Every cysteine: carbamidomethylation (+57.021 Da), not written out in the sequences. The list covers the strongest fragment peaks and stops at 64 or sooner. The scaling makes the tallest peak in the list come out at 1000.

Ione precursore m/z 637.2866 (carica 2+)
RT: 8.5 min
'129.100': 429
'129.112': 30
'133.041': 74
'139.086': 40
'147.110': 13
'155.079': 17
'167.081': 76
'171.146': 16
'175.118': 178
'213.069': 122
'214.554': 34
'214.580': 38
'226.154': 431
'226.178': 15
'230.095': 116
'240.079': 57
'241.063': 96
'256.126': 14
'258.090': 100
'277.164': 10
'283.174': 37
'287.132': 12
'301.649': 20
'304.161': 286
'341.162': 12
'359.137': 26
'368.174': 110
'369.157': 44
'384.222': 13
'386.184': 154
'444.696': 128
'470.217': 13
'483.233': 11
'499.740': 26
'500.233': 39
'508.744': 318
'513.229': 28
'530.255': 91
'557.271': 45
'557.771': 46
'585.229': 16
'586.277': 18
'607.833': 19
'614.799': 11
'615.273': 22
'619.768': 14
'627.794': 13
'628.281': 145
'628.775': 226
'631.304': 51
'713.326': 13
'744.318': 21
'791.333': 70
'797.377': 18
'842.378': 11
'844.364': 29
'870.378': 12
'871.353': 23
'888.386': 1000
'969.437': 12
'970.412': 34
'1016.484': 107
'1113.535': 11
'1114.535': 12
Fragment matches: imm R = 129.112, a1 = 133.041, y1 = 175.118, int PK = 226.154, a2 = 230.095, b2-H2O = 240.079, b2 = 258.090, y2-NH3 = 287.132, y2 = 304.161, int PCT = 359.137, b3-H2O = 368.174, b3-NH3 = 369.157, b3 = 386.184, y7^2 = 444.696, b4 = 483.233, y8-H2O^2 = 499.740, y8-NH3^2 = 500.233, y8^2 = 508.744, y4-NH3 = 513.229, y4 = 530.255, y9^2 = 557.271, y9^2 M+1 = 557.771, int PCTPE = 585.229, prec-H2O^2 = 628.281, prec-NH3^2 = 628.775, y5 = 631.304, b6 = 744.318, y6 = 791.333, y7-H2O = 870.378, y7-NH3 = 871.353, y7 = 888.386, b8 = 970.412, y8 = 1016.484, y9 = 1113.535, y9 M+1 = 1114.535
Sequences that fit: {"CPKPCTPEER": "confident, 99%"}
Chemical formula: C51H84N16O18S2 | Precursor mass error: -0.3 ppm | Matched intensity: 77% | From protein: Mucin-2 (Fcgbpl1, E9PVG8) | Protein positions: 1827-1836 | Protein's organism: Mus musculus | Observed mass: 1272.559 Da | Cleavage: one end was not made by the enzyme

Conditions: Taxonomy: Mus musculus. The study compares the proteome of small extracellular vesicles isolated from orthotopic prostate tumours in nude mice with those from normal prostate tissue, to find metabolic changes linked to prostate cancer. Tumours came from implanted luciferase-labelled prostate cancer cells, and tissues were harvested after four weeks. The sample: material: prostate tissue small extracellular vesicles; extract: ultracentrifugation with iodixanol density cushion. Protein digestion was performed with trypsin. The instrument in this experiment was Q Exactive HF; ions were fragmented by HCD.